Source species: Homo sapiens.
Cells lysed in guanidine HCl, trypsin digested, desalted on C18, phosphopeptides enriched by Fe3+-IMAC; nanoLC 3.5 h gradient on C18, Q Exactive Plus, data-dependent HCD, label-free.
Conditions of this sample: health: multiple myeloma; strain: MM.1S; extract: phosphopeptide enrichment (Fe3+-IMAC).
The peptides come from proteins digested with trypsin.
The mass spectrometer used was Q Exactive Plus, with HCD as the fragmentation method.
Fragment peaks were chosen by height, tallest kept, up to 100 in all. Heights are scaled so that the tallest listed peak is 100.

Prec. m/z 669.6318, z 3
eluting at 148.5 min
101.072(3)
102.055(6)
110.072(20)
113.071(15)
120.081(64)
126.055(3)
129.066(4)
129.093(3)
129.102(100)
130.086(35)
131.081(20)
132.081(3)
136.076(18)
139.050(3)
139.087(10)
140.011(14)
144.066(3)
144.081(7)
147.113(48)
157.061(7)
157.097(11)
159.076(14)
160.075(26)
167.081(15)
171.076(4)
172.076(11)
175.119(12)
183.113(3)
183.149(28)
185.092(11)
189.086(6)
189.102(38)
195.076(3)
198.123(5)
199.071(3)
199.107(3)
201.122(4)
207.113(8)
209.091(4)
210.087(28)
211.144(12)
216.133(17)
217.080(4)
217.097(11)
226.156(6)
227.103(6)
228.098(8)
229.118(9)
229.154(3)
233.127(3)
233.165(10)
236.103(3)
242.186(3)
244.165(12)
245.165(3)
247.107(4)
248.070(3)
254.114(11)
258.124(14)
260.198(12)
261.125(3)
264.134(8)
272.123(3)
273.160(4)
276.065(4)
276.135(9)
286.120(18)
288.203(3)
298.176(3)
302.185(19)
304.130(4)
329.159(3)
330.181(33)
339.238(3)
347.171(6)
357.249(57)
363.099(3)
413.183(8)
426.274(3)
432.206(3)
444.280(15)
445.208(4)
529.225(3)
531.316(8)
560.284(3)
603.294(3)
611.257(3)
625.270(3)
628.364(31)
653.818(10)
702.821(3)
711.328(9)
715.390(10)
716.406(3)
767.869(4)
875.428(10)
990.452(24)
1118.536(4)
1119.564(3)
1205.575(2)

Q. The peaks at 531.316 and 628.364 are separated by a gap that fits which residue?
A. The residue mass of proline (P) is 97.053, which matches the gap of 97.048.

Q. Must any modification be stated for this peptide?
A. Yes, it carries phosphorylation on S3 and carbamidomethylation on C11.

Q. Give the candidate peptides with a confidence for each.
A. ASS(ph)FLDTSKDC(cam)SPSSPLK [fairly confident]; alternatively AS(ph)SFLDTSKDC(cam)SPSSPLK [doubtful]
The fragments leave the site open.

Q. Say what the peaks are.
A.
147.113,y_1
260.198,y_2
357.249,y_3
444.280,y_4
531.316,y_5
628.364,y_6
715.390,y_7
875.428,y_8
990.452,y_9
1118.536,y_10
1205.575,y_11
603.294,y_11++
653.818,y_12++
711.328,y_13++
767.869,y_14++
159.076,b_2
129.102,y_1-H2O
130.086,y_1-NH3
242.186,y_2-H2O
339.238,y_3-H2O
426.274,y_4-H2O
702.821,y_13-NH3++
228.098,b_3-H3PO4
131.081,a_2
254.114,internal SPS-H2O
272.123,internal SPS
298.176,internal SPL
432.206,internal DTSK
120.081,imm F

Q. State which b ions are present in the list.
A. b2.

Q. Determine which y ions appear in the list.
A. y1, y2, y3, y4, y5, y6, y7, y8, y9, y10, y11, y12, y13 and y14.

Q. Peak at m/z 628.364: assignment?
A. At m/z 628.364: y_6, corresponding to the last 6 residues (PSSPLK), charge 1+.